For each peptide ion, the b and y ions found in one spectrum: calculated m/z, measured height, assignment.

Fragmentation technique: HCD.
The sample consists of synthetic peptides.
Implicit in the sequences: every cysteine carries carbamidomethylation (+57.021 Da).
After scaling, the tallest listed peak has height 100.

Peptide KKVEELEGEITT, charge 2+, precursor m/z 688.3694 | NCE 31
120.066 29 y1
221.113 100 y2
257.197 9 b2
334.197 6 y3
356.266 8 b3
457.253 8 b8(2+)
485.308 11 b4
521.774 71 b9(2+)
578.316 35 b10(2+)
614.351 13 b5
628.840 45 b11(2+)
727.435 16 b6
856.477 21 b7
913.499 23 b8
1042.542 93 b9
1155.626 79 b10
1256.673 6 b11

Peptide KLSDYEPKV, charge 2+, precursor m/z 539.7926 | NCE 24
118.086 5 y1
242.186 13 b2
246.181 6 y2
329.218 3 b3
343.234 81 y3
417.206 1 b7(2+)
444.245 22 b4
481.253 16 b8(2+)
607.309 6 b5
635.340 22 y5
736.351 100 b6
750.367 4 y6
833.404 11 b7
837.399 51 y7
950.483 41 y8
961.499 8 b8

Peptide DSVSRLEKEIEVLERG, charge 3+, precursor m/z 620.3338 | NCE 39
203.066 19 b2
232.140 17 y2
302.135 3 b3
361.183 17 y3
389.167 1 b4
474.267 48 y4
522.770 38 b9(2+)
536.803 3 y9(2+)
545.268 14 b5
573.336 81 y5
579.312 8 b10(2+)
643.833 2 b11(2+)
658.352 9 b6
702.378 100 y6
735.917 3 y12(2+)
779.433 25 y13(2+)
787.394 35 b7
815.462 48 y7
828.968 18 y14(2+)
872.484 3 y15(2+)
915.489 22 b8
944.505 19 y8
1044.532 14 b9
1072.600 4 y9

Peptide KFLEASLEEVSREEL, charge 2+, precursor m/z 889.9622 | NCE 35
132.102 12 y1
276.171 49 b2
389.255 33 b3
518.297 16 b4
546.288 12 y4
589.334 16 b5
633.320 37 y5
676.366 9 b6
732.389 47 y6
789.451 9 b7
824.415 9 b14(2+)
861.431 51 y7
990.474 74 y8
1103.558 58 y9
1190.590 95 y10
1261.627 100 y11
1390.670 63 y12
1503.754 44 y13
1650.822 12 y14

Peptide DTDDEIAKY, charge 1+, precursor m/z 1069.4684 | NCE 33
217.082 23 b2
310.176 37 y2
332.109 23 b3
381.213 25 y3
447.136 52 b4
494.297 8 y4
576.178 100 b5
623.340 5 y5
689.262 15 b6
738.367 3 y6
760.300 6 b7
888.395 1 b8
954.441 3 y8

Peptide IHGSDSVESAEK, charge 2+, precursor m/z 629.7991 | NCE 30
147.113 6 y1
251.150 48 b2
276.155 4 y2
308.172 6 b3
347.193 3 y3
395.204 2 b4
434.225 7 y4
510.231 2 b5
563.267 3 y5
573.257 100 y11(2+)
696.331 2 b7
749.368 5 y7
825.374 4 b8
864.395 2 y8
912.406 2 b9
951.427 7 y9
983.443 2 b10
1008.448 73 y10
1112.485 2 b11
1145.507 1 y11

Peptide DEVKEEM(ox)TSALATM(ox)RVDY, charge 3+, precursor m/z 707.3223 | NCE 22
182.081 33 y1
297.108 67 y2
568.742 67 b10(2+)
625.284 67 b11(2+)
699.313 33 y5
800.361 100 y6
871.398 100 y7
912.429 100 b16(2+)
969.943 67 b17(2+)
984.482 33 y8
1136.478 67 b10